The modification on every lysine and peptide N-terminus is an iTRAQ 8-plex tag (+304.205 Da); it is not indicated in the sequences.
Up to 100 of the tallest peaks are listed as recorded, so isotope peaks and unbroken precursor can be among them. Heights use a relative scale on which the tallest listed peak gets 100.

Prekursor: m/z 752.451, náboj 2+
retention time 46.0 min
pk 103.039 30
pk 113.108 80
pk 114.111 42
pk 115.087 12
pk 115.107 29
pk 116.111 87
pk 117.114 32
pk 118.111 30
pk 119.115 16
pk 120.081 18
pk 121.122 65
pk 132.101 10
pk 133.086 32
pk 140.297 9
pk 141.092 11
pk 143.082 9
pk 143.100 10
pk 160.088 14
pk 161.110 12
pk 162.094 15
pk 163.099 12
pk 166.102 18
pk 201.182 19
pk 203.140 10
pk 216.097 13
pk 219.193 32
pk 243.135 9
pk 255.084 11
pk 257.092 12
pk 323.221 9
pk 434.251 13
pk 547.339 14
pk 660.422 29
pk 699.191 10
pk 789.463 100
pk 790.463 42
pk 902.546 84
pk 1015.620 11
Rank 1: ELIEIISGAAAL
Reliability: 99%
Modified residues: only the fixed ones; Calculated monoisotopic mass: 1502.8863 Da; Intensity explained: 73%; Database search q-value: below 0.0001; From protein: ATP synthase subunit gamma (A0A3Q1FEA9); Measured neutral mass: 1502.887 Da; Residues whose order the peaks leave open: S7-A10
Assignments: 132.101 y1 | 203.140 y2 | 434.251 b1 | 547.339 b2 | 660.422 b3 | 789.463 b4 | 902.546 b5 | 1015.620 b6 | 115.087 int AA-CO | 143.082 int AA | 216.097 int SGA | 243.135 int IE | 113.108 tag reporter | 114.111 tag reporter | 115.107 tag reporter | 116.111 tag reporter | 117.114 tag reporter | 118.111 tag reporter | 119.115 tag reporter | 121.122 tag reporter | 790.463 b4+i

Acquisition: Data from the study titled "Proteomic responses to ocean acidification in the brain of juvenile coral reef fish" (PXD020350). The origin of the sample is Acanthochromis polyacanthus. Experimental condition: material: whole brain; time: juvenile, 5 weeks old; extract: protein, tryptic peptides, SCX fractionated; mixed channels: control and elevated CO2 (short-term, long-term, inter-generational) for sensitive and tolerant parental phenotypes. Proteins were digested with trypsin. Spectra were acquired on Q Exactive HF.